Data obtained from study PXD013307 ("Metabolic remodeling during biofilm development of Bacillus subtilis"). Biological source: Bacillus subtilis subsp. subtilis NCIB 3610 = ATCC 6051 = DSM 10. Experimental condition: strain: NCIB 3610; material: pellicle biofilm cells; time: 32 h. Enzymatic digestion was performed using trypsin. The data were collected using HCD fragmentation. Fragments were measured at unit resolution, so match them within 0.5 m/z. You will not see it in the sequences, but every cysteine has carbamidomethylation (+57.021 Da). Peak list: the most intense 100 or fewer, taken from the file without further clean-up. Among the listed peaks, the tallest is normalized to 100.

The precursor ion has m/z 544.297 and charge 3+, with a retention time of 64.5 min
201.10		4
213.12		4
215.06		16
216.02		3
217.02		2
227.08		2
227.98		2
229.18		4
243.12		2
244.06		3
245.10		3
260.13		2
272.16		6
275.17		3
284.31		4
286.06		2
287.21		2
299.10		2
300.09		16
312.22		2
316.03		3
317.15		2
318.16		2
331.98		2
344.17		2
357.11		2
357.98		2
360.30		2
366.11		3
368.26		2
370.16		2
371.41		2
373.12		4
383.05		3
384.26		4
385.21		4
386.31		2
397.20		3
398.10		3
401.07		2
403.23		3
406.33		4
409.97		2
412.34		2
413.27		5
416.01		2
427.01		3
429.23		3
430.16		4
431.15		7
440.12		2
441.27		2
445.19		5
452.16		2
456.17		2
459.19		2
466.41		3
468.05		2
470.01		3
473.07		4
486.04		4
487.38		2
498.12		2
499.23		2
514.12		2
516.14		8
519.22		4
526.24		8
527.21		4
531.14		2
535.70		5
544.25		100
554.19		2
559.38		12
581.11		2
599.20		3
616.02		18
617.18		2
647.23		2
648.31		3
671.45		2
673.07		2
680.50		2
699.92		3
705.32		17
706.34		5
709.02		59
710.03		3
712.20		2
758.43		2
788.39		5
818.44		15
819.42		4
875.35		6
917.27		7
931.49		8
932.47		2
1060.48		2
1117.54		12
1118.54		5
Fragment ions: y2 +KK = 275.17, y4 +LM = 519.22, y5 +E = 648.31, y6 +G = 705.32, y7 +L = 818.44, y8 +I = 931.49, y9 +E = 1060.48, y10 +G = 1117.54, y10^2+ = 559.38, y11^2+ +I = 616.02, y13^2+ +GE = 709.02, b2 +DV = 215.06, b3 +G = 272.16, b4 +E = 401.07, b5 +I = 514.12, b4-H2O = 383.05, a3 = 244.06, y6 13C = 706.34, y7 13C = 819.42, y8 13C = 932.47, y10 13C = 1118.54
Proposed sequence: DVGEIGEILGELMKK
Est. probability: 99%
Not ruled out: n/a
Monoisotopic mass: 1629.8648 Da
Intensity explained: 37%
Backbone bonds with an ion: 11 of 14
Species: Bacillus subtilis
Measured neutral mass: 1629.869 Da